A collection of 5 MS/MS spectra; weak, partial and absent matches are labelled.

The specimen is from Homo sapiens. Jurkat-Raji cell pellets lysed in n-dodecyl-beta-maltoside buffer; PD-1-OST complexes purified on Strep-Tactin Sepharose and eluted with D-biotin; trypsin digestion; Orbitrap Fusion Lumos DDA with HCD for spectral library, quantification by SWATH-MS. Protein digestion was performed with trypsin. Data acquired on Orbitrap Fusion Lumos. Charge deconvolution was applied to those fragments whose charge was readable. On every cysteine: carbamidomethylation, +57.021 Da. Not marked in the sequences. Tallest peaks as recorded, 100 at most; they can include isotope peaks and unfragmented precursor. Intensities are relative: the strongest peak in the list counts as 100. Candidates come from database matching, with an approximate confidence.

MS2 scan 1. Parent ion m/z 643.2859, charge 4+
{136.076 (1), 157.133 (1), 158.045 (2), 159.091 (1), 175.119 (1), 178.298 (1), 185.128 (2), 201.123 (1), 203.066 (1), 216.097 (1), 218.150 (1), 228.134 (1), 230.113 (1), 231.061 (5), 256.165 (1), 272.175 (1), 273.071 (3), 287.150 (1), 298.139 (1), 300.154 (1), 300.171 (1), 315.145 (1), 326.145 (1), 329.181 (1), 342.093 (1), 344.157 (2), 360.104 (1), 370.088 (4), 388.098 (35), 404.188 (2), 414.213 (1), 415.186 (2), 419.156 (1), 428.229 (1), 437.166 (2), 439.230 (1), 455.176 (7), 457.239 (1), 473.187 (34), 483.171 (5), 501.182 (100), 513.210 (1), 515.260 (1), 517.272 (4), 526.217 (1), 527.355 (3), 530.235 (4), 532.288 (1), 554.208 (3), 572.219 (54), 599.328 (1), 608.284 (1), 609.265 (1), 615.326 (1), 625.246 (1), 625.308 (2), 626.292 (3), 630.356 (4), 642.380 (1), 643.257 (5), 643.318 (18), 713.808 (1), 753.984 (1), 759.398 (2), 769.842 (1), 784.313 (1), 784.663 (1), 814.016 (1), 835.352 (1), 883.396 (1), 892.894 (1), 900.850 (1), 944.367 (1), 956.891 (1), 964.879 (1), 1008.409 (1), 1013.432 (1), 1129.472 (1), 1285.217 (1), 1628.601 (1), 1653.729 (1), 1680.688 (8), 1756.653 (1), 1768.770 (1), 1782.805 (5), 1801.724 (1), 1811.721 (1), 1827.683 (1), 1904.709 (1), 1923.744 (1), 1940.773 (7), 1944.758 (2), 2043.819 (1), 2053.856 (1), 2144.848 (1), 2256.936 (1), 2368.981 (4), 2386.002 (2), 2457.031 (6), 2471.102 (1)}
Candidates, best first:
1. IAQLEEELEEEQSNMELLNDR, carrying a calcium ion in place of two protons (+37.947 Da) at an undetermined site (toss-up)
Marked peaks:
ion	m/z
y1	175.12
y3	404.19
y4	517.27
y5	630.36
y6	759.40
y16++	1008.41
y17	2144.85
y18++	1129.47
y19	2386.00
y20	2457.03
b2	185.13
b14	1680.69
b15	1811.72
b16	1940.77
b17	2053.86
y19-NH3	2368.98
b16-NH3	1923.74
a2	157.13

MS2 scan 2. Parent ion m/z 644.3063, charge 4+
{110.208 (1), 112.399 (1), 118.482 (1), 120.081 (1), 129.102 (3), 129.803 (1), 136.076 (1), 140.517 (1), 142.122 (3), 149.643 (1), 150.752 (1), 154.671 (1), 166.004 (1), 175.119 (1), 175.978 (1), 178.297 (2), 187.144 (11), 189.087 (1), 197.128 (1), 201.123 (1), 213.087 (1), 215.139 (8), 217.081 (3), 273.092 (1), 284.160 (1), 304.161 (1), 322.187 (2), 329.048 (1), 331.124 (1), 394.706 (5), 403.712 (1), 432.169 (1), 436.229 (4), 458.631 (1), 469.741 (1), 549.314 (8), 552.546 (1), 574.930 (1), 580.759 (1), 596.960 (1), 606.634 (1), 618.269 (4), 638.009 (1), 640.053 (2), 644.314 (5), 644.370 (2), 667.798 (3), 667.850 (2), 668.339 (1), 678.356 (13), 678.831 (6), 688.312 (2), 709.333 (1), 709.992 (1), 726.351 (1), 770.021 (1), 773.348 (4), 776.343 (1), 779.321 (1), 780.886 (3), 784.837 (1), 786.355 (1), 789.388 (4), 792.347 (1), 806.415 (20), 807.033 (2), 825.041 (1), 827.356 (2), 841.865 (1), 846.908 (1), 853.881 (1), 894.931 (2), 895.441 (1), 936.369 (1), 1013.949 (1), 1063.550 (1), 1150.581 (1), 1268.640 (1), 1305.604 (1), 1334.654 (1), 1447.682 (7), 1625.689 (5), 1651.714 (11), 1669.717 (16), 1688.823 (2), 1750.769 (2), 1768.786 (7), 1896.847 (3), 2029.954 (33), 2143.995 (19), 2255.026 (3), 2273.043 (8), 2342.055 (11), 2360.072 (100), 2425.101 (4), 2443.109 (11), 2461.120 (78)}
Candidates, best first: none found

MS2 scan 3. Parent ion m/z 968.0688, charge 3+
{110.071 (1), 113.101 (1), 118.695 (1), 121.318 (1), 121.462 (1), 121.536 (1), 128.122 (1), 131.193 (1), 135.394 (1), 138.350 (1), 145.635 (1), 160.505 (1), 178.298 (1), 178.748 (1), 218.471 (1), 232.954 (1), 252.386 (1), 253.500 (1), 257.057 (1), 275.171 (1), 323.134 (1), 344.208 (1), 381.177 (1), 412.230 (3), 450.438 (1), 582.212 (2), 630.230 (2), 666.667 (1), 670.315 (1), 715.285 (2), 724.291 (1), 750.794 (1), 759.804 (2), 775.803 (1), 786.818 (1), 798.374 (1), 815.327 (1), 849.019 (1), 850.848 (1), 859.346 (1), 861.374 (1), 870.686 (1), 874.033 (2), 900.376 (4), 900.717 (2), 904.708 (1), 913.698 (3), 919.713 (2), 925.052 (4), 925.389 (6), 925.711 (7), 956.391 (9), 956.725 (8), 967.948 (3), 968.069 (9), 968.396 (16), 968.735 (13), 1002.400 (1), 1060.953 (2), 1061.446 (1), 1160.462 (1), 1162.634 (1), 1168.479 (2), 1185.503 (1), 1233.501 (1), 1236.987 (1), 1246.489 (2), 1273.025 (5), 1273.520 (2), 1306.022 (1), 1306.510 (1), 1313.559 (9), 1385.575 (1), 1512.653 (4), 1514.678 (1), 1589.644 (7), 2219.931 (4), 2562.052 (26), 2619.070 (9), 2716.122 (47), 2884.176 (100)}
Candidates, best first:
1. EGPGPEDTVQDNLGAAGAEEEQEEHQK with a calcium ion in place of two protons (+37.947 Da) (unlocalised) (toss-up)
Marked peaks:
ion	m/z
y2	275.17
y3	412.23
y5	670.32
y6	798.37
y9	1185.50
y11	1313.56
y14	1512.65
y21++	1168.48
y23	2562.05
y24	2619.07
y25	2716.12
y26+++	925.05
b16	1589.64
y23-NH3++	1273.03
b4-H2O	323.13
prec+++	968.07
int. PGPE	381.18
imm H	110.07
y26+++ isotope	925.39
prec+++ isotope	968.40
prec+++ 2nd isotope	968.74
y23-NH3++ isotope	1273.52

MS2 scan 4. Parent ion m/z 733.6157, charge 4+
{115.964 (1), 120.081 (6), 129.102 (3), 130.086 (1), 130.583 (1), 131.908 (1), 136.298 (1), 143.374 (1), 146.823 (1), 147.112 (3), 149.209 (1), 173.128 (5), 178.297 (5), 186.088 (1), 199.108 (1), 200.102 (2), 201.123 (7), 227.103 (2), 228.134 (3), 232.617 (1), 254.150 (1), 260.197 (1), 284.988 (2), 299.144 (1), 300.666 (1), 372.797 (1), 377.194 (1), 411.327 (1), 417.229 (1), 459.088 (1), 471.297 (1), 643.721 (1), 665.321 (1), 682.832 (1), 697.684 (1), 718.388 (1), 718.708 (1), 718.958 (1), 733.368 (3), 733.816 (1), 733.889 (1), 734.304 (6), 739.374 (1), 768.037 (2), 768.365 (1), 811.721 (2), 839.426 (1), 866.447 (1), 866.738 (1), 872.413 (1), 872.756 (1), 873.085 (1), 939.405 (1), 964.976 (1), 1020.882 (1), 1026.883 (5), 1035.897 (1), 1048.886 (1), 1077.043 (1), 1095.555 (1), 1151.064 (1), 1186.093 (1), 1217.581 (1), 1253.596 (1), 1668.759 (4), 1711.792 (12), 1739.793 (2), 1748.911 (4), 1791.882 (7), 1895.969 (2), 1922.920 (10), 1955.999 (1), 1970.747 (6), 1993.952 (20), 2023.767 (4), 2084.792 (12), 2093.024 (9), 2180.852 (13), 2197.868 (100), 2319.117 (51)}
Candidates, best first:
1. SLVQANPEVAMDSIIHMTQHIS(fo)PTQR (long shot)
2. SLVQANPEVAMDS(fo)IIHMTQHISPTQR (long shot)
3. SLVQANPEVAMDSIIHMTQHISPT(fo)QR (long shot)
4. SLVQANPEVAMDSIIHMT(fo)QHISPTQR (long shot)
The peaks do not settle the modification site.
Marked peaks for the first candidate:
ion	m/z
y7	866.45
y9	1095.56
y15	1791.88
y16	1922.92
y17	1993.95
y17+++	665.32
y18	2093.02
y20	2319.12
y21+++	811.72
b2	201.12
b8	839.43
y20-H2O++	1151.06
a2	173.13

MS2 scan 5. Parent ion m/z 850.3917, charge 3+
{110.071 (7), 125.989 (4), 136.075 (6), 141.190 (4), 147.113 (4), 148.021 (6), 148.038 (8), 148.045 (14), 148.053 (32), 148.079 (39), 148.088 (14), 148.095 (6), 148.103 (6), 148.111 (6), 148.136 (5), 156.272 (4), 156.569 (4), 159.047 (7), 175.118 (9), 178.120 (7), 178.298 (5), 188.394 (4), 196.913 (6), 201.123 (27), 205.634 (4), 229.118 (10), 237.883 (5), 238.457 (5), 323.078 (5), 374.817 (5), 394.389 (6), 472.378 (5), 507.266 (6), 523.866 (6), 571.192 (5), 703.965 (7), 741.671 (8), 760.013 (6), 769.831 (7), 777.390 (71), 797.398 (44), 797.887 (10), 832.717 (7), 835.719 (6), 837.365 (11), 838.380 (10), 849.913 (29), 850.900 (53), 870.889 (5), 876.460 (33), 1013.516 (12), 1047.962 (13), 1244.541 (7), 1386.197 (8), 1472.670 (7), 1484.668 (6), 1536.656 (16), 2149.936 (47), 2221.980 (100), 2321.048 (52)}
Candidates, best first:
1. EVVAGSHELGQDYEHVTMLQER plus a sodium ion in place of a proton (+21.982 Da), site not determined (toss-up)
Marked peaks:
ion	m/z
y1	175.12
y6	777.39
y7	876.46
y8	1013.52
y8++	507.27
y19	2221.98
y20	2321.05
b2	229.12
b12	1244.54
b14	1536.66
b15++	837.37
a2	201.12
imm H	110.07
imm Y	136.08